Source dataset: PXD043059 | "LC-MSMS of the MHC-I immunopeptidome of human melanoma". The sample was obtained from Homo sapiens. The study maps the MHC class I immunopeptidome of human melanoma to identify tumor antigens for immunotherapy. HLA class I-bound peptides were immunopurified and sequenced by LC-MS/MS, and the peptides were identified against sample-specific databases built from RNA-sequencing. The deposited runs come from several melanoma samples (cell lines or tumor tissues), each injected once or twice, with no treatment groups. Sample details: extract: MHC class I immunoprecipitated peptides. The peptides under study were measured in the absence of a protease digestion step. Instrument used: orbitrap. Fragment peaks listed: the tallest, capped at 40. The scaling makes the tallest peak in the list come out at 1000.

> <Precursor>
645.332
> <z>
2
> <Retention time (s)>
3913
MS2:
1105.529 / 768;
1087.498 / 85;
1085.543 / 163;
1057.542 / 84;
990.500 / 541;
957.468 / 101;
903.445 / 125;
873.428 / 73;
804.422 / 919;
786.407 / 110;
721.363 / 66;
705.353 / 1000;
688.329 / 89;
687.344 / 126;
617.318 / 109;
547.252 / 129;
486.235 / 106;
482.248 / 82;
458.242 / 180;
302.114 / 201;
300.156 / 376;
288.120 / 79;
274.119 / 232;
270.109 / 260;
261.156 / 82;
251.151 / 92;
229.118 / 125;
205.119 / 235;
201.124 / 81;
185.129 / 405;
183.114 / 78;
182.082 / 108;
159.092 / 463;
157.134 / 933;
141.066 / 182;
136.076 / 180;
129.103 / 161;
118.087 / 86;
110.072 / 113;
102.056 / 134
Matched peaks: 118.087 y1+, 205.119 y2+, 705.353 y6+, 804.422 y7+, 990.500 y8+, 1105.529 y9+, 185.129 b2+, 300.156 b3+, 486.235 b4+, 1085.543 b9+, 687.344 y6-H2O+, 688.329 y6-NH3+, 786.407 y7-H2O+, 157.134 a2+, 458.242 a4+, 1057.542 a9+, 201.124 int LD-CO, 229.118 int LD, 274.119 int DW-CO, 302.114 int DW, 102.056 immonium E, 159.092 immonium W
Rank 1: ALDWVSREQSV (prob. 0.99)
Molecular formula: C56H88N16O19
Calculated mass: 1288.6412 Da
Matched intensity: 78%
Backbone bonds with an ion: 6 of 10
Taxon: Homo sapiens
Measured neutral mass: 1288.649 Da
Order not fixed by the main ion series: A1-L2, S6-Q9